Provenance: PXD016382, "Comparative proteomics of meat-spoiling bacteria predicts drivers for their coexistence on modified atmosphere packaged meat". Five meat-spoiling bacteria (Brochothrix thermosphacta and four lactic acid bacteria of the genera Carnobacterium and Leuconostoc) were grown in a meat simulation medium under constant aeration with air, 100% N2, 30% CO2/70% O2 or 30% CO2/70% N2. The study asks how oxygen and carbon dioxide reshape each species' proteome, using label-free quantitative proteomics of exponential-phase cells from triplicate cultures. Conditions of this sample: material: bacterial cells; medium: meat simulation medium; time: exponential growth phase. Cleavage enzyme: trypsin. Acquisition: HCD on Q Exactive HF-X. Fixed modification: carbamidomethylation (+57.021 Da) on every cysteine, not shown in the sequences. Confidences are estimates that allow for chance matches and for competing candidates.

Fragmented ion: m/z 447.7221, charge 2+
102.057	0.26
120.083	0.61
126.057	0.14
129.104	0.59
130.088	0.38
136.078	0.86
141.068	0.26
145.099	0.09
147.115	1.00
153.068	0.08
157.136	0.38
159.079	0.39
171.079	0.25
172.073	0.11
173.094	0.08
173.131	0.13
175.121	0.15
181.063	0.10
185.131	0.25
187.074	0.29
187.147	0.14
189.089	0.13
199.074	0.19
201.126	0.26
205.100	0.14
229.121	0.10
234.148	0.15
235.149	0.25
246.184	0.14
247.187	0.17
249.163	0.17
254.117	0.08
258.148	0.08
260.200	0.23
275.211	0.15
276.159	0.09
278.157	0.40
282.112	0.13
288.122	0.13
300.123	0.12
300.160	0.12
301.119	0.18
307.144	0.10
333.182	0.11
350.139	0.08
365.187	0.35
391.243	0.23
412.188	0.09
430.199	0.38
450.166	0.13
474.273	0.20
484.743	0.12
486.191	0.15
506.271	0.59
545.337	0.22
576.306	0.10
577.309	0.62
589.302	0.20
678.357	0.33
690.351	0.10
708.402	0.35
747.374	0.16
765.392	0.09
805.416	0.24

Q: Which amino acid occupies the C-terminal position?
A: Lysine, K.

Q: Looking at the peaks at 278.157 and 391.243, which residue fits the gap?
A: The spacing comes out at 113.086. That corresponds to leucine or isoleucine (L/I), residue mass 113.084.

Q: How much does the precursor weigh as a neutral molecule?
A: The calculation (m/z − 1.00728) × 2 returns 893.430 Da.

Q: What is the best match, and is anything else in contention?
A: ESTADLMK
Confidence: confident

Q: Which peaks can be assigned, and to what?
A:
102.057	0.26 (a1)
120.083	0.61 (?)
126.057	0.14 (?)
129.104	0.59 (y1-H2O)
130.088	0.38 (y1-NH3)
136.078	0.86 (?)
141.068	0.26 (?)
145.099	0.09 (?)
147.115	1.00 (y1)
153.068	0.08 (?)
157.136	0.38 (?)
159.079	0.39 (?)
171.079	0.25 (?)
172.073	0.11 (?)
173.094	0.08 (?)
173.131	0.13 (?)
175.121	0.15 (?)
181.063	0.10 (?)
185.131	0.25 (?)
187.074	0.29 (?)
187.147	0.14 (?)
189.089	0.13 (a2)
199.074	0.19 (b2-H2O)
201.126	0.26 (?)
205.100	0.14 (?)
229.121	0.10 (?)
234.148	0.15 (?)
235.149	0.25 (?)
246.184	0.14 (?)
247.187	0.17 (?)
249.163	0.17 (?)
254.117	0.08 (?)
258.148	0.08 (?)
260.200	0.23 (?)
275.211	0.15 (?)
276.159	0.09 (?)
278.157	0.40 (y2)
282.112	0.13 (?)
288.122	0.13 (internal TAD)
300.123	0.12 (b3-H2O)
300.160	0.12 (internal ADL)
301.119	0.18 (?)
307.144	0.10 (?)
333.182	0.11 (?)
350.139	0.08 (?)
365.187	0.35 (?)
391.243	0.23 (y3)
412.188	0.09 (?)
430.199	0.38 (?)
450.166	0.13 (?)
474.273	0.20 (?)
484.743	0.12 (?)
486.191	0.15 (b5-H2O)
506.271	0.59 (y4)
545.337	0.22 (?)
576.306	0.10 (?)
577.309	0.62 (y5)
589.302	0.20 (?)
678.357	0.33 (y6)
690.351	0.10 (?)
708.402	0.35 (?)
747.374	0.16 (y7-H2O)
765.392	0.09 (y7)
805.416	0.24 (?)

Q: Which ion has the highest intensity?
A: m/z 147.115 is y1: the last residue (K), charge 1+.

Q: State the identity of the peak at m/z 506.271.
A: Ion y4 is the peak at m/z 506.271: the last 4 residues (DLMK), charge 1+.